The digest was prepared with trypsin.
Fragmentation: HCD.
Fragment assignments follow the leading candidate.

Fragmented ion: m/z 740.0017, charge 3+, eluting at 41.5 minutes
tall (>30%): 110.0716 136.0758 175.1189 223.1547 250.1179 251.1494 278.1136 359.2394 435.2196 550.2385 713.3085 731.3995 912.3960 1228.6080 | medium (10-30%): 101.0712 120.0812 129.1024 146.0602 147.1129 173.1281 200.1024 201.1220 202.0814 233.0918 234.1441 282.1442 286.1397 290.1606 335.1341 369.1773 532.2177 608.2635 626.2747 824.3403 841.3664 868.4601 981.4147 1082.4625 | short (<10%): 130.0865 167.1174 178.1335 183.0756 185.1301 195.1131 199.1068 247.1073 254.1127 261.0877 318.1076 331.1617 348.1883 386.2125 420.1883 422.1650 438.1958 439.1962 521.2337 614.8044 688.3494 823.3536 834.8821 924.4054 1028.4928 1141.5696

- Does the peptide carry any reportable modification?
  Nope.

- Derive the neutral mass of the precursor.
  2216.983 Da, from (m/z − 1.00728) × 3.

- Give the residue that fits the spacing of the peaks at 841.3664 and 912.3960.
  The peaks are 71.0296 apart, matching alanine (A) with residue mass 71.0371.

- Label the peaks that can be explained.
  101.07 immonium Q
129.10 y1-H2O
130.09 y1-NH3
136.08 immonium Y
147.11 y1
167.12 int. PP-CO
173.13 int. SL-CO
195.11 int. PP
200.10 int. AQ
201.12 int. SL
202.08 int. SN
234.14 y2
250.12 a2
261.09 b2-NH3
278.11 b2
282.14 int. PPS
318.11 b3-NH3
331.16 y3-NH3
335.13 b3
348.19 y3
369.18 int. PPSS
422.17 b4
435.22 y4
532.22 b5-H2O
550.24 y5
713.31 y6
823.35 y7-H2O
824.34 y7-NH3
834.88 y16++
841.37 y7
912.40 y8

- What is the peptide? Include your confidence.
  NYGSQPPSSSTSLAQYDSNSK 0.99